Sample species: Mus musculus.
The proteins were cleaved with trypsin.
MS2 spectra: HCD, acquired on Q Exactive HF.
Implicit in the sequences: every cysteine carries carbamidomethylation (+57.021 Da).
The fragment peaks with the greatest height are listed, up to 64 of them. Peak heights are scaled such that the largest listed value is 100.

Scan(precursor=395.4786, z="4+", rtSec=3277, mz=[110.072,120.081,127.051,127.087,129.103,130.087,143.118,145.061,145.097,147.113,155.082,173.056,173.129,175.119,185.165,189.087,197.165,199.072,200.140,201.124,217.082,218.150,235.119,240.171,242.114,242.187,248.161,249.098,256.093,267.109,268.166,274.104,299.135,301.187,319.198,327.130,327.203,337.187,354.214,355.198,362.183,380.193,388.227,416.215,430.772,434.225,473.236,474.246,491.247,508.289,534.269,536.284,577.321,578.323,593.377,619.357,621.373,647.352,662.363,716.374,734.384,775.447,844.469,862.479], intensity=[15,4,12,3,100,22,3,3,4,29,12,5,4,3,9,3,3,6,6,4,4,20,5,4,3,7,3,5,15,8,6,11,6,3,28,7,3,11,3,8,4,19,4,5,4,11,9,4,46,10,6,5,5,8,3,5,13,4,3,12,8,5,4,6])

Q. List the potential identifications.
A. IKIEHPGLSIGDTAK
Estimated confidence: 0.98

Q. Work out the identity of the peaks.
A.
  147.113 y1
  218.150 y2
  319.198 y3
  434.225 y4
  491.247 y5
  242.187 b2
  621.373 b5
  775.447 b7
  388.227 b7++
  129.103 y1-H2O
  130.087 y1-NH3
  200.140 y2-H2O
  201.124 y2-NH3
  301.187 y3-H2O
  416.215 y4-H2O
  473.236 y5-H2O
  593.377 a5
  256.093 internal GDT-H2O
  268.166 internal PGL
  274.104 internal GDT
  355.198 internal PGLS
  362.183 internal IEH-H2O
  380.193 internal IEH
  508.289 internal KIEH
  110.072 Imm-H

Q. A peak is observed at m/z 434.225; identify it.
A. The identity of the m/z 434.225 peak is y4: the last 4 residues (DTAK), charge 1+.

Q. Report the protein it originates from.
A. High mobility group protein B2 (Hmgb2, P30681), residues 113 to 127.

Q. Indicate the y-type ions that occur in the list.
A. y1, y2, y3, y4 and y5.